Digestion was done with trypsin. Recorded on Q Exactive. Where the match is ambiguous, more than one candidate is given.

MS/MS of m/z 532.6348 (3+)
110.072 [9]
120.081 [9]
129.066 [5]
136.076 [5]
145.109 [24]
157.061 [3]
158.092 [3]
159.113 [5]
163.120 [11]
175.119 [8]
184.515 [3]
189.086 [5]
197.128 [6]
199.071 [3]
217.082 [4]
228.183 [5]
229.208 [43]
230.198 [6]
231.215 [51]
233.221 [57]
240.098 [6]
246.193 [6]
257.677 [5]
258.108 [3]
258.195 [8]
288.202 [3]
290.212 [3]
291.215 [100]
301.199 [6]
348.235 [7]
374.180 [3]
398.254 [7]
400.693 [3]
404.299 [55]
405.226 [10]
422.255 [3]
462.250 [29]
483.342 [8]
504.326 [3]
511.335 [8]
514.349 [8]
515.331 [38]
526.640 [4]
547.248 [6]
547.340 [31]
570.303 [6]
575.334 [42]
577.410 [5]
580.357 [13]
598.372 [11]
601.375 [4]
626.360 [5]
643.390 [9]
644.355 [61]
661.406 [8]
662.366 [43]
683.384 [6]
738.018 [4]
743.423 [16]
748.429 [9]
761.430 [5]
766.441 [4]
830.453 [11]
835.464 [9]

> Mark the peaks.
291.215 [y1 +K[+144.1021]], 404.299 [y2 +I], 661.406 [y4 +EQ], 748.429 [y5 +S], 835.464 [y6 +S], 258.195 [b1 +[+144.1021]-L], 405.226 [b2 +M[+15.9949]], 462.250 [b3 +G], 575.334 [b4 +I], 662.366 [b5 +S], 761.430 [b6 +V], 514.349 [y3-H2O], 515.331 [y3-NH3], 643.390 [y4-H2O], 398.254 [b3-CH4SO], 511.335 [b4-CH4SO], 644.355 [b5-H2O], 743.423 [b6-H2O], 830.453 [b7-H2O], 230.198 [a1], 547.340 [a4], 189.086 [int(SE-CO)], 199.071 [int(SE-H2O)], 217.082 [int(SE)], 240.098 [int(EQ-H2O)], 258.108 [int(EQ)], 145.109 [whole tag]

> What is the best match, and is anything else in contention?
[+144.1021]-LM[+15.9949]GISVSSEQIK[+144.1021] [0.99]